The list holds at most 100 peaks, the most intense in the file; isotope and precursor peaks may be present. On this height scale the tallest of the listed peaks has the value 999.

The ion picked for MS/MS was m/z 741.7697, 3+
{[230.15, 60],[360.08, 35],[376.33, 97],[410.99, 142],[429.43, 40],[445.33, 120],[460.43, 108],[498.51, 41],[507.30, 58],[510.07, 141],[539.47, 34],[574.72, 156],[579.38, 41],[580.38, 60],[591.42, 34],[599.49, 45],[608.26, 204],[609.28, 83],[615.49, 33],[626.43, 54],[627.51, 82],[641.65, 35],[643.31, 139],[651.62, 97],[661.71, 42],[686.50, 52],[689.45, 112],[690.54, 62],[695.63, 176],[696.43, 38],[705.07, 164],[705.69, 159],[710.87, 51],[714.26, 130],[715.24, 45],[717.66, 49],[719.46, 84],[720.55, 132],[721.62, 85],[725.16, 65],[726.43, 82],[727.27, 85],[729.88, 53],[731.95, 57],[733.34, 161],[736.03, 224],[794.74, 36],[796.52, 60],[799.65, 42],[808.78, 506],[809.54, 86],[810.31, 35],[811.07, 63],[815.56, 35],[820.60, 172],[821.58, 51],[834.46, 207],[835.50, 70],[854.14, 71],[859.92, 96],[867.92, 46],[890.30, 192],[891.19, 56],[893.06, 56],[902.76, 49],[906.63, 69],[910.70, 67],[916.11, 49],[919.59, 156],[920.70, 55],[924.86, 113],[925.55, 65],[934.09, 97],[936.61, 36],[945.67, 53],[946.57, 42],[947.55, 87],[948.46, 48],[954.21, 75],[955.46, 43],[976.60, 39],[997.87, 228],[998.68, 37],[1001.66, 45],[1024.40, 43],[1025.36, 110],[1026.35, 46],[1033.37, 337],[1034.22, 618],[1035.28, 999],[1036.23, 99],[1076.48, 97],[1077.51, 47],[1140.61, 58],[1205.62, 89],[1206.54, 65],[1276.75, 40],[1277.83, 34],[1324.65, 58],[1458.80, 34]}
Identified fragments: 376.33 is y1, 410.99 is y3^2, 445.33 is b2, 460.43 is y4^2, 510.07 is y5^2, 574.72 is y6^2, 580.38 is a3, 608.26 is b3, 609.28 is b3 isotope, 695.63 is y8^2, 733.34 is y2, 736.03 is precursor-H2O^3, 808.78 is y10^2, 820.60 is y3, 821.58 is y3 isotope, 834.46 is b5, 835.50 is b5 isotope, 890.30 is y11^2, 919.59 is y4, 920.70 is y4 isotope, 924.86 is b12^2, 947.55 is b6, 948.46 is b6 isotope, 954.21 is y12^2, 1001.66 is y5-NH3, 1076.48 is b7, 1077.51 is b7 isotope, 1205.62 is b8, 1206.54 is b8 isotope, 1276.75 is y7, 1277.83 is y7 isotope
Ranking:
- [TMT6plex]-SQYPEIEEVVSK[TMT6plex]K[TMT6plex] (very strong, 99%)
Elemental formula: C92[13C]12H170N19[15N]3O30
Mass error: +4.8 ppm
Intensity explained: 38%
Neutral mass: 2222.287 Da

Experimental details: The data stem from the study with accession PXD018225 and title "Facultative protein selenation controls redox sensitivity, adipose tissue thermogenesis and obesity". Taxon: Mus musculus. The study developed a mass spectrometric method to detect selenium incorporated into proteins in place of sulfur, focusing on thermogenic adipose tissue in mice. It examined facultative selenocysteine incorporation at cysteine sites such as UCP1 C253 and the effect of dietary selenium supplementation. Peptides were generated by digestion with trypsin. Spectra were acquired by CID fragmentation; the instrument was LTQ Orbitrap Velos. Fragment tolerance: 0.5 m/z.